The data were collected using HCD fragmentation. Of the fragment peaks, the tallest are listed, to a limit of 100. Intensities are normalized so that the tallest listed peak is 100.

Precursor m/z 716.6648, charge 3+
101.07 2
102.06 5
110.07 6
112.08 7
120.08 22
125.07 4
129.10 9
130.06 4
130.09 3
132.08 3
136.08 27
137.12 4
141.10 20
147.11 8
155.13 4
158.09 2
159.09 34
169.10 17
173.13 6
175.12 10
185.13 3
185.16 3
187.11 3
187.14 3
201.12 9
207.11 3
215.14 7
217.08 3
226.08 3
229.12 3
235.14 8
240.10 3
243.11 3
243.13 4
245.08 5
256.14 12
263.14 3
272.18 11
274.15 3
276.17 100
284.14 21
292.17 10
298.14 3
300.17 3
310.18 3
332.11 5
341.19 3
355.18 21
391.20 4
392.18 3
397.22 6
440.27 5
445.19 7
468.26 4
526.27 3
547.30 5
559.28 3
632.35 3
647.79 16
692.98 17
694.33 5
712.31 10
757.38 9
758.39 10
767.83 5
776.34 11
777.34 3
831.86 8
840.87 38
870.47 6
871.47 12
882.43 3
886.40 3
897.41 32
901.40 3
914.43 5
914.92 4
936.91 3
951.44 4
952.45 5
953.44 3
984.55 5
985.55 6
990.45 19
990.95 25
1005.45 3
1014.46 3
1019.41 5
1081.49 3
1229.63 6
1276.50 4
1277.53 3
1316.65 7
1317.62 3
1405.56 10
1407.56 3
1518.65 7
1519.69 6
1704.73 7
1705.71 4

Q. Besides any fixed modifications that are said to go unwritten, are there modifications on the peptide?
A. Reportable modification: yes; deamidation on N15.

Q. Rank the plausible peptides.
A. APWIEQEGPEYWDRN[Deamidated]TR (0.99)

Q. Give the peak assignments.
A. [(101.07, "imm. Q"), (102.06, "imm. E"), (136.08, "imm. Y"), (141.10, "a2"), (158.09, "y1-NH3"), (159.09, "imm. W"), (169.10, "b2"), (175.12, "y1"), (215.14, "int IE-CO"), (217.08, "int N[Deamidated]T"), (243.13, "int IE"), (256.14, "int PW-CO"), (272.18, "int WI-CO"), (274.15, "y4++"), (276.17, "y2"), (284.14, "int PW"), (300.17, "int WI"), (355.18, "b3"), (391.20, "y3"), (397.22, "int PWI"), (440.27, "a4"), (468.26, "b4"), (526.27, "int PWIE"), (547.30, "y4"), (647.79, "y10++"), (692.98, "y16+++"), (712.31, "y11++"), (767.83, "y12-NH3++"), (776.34, "y12++"), (831.86, "y13-H2O++"), (840.87, "y13++"), (897.41, "y14++"), (936.91, "b15++"), (990.45, "y15++"), (990.95, "y15++ 13C")]